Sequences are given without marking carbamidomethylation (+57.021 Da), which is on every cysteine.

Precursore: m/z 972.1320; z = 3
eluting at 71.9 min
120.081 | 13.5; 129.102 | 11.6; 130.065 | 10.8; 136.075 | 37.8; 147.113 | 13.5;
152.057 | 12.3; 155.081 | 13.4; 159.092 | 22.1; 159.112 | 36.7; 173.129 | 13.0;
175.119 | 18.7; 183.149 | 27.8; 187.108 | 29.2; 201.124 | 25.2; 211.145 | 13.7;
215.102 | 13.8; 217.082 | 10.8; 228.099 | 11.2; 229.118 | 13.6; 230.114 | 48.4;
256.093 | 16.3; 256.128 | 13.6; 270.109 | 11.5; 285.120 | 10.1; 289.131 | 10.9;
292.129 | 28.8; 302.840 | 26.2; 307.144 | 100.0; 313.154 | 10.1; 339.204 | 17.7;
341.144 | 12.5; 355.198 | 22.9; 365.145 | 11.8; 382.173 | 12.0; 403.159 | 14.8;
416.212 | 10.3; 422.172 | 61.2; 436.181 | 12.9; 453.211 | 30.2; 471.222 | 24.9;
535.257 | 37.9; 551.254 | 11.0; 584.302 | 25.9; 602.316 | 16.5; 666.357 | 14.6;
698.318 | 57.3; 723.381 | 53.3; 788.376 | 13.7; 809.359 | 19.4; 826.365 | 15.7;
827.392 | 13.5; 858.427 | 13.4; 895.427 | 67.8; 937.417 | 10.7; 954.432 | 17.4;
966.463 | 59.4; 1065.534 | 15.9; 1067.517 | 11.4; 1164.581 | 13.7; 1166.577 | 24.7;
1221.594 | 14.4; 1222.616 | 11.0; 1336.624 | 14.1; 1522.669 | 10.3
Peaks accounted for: {"129.102": "y1-H2O", "136.075": "Imm-Y", "147.113": "y1", "155.081": "int GP", "159.112": "a2", "183.149": "int PL-CO", "187.108": "b2", "201.124": "int DI-CO", "211.145": "int PL", "217.082": "int TD", "229.118": "int DI", "270.109": "int N[+0.9840]GP", "289.131": "y2-H2O", "292.129": "int QY", "307.144": "y2", "313.154": "b4-H2O", "339.204": "int PLQ", "341.144": "y5-NH3++", "422.172": "y3", "471.222": "b6-H2O", "535.257": "y4", "584.302": "b7-H2O", "602.316": "b7", "698.318": "y5", "809.359": "y6-NH3", "826.365": "y6", "937.417": "y7-NH3", "954.432": "y7", "966.463": "prec-NH3+++", "1067.517": "y8", "1164.581": "b13", "1221.594": "y10", "1336.624": "y11", "1522.669": "y13"}
Suggested sequence: SVGSSALVGYAATDIDAN[+0.9840]GPLQQYLDCK
Conf.: 98%
PTMs: deamidation on N18
Molecular formula: C125H196N32O46S
Precursor mass error: +1.4 ppm
Matched intensity: 59%
Source protein: X8 domain-containing protein (PROFUN_12155, A0A2P6N8B9)
Location: 174-201
Observed mass: 2913.374 Da

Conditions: The peptides come from proteins digested with trypsin. Mass spectrometer used: Q Exactive HF.